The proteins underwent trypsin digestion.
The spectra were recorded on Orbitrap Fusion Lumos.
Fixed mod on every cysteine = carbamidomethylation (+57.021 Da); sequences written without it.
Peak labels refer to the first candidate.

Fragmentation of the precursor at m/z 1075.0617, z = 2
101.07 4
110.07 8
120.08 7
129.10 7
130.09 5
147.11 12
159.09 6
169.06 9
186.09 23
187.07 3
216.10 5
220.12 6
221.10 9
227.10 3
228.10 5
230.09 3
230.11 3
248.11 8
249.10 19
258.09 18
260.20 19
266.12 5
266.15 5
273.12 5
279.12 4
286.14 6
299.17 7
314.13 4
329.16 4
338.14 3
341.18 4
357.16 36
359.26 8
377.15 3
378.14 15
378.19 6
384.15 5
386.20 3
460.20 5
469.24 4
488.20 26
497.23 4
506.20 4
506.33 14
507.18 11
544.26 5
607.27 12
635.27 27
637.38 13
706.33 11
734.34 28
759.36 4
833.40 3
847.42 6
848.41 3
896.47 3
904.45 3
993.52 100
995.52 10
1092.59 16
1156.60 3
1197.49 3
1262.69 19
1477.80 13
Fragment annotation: y(1) +K = 147.11, y(2) +L = 260.20, y(3) +V = 359.26, y(4) +F = 506.33, y(5) +M = 637.38, y(7) +CV = 896.47, y(8) +P = 993.52, y(9) +V = 1092.59, y(11) +GL = 1262.69, y(13) +SQ = 1477.80, b(2) +GQ = 186.09, b(3) +L = 299.17, b(8) = 759.36, b(12) = 1156.60, y(1)-H2O = 129.10, y(1)-NH3 = 130.09, b(2)-NH3 = 169.06, int QS = 216.10, int TQ = 230.11, int PC = 258.09, int SQG = 273.12, int MF = 279.12, int VPC = 357.16, int QLGS = 386.20, int PCVM = 488.20, int PCVMF = 635.27, int PCVMFV = 734.34, Imm-Q = 101.07, Imm-F = 120.08
Putative peptide: GQLGSTQSQGLVPCVMFVLK
Estimated confidence: almost certain
Modifications: only the fixed ones
Molecular formula: C94H157N25O28S2
Theoretical neutral mass: 2148.1071 Da
Precursor mass error: +0.8 ppm
Intensity explained: 67%
Bonds covered: 13 of 19
Precursor neutral mass: 2148.109 Da
Order not fixed by the main ion series: G1-Q2, G4-Q7, G10-L11, C14-V15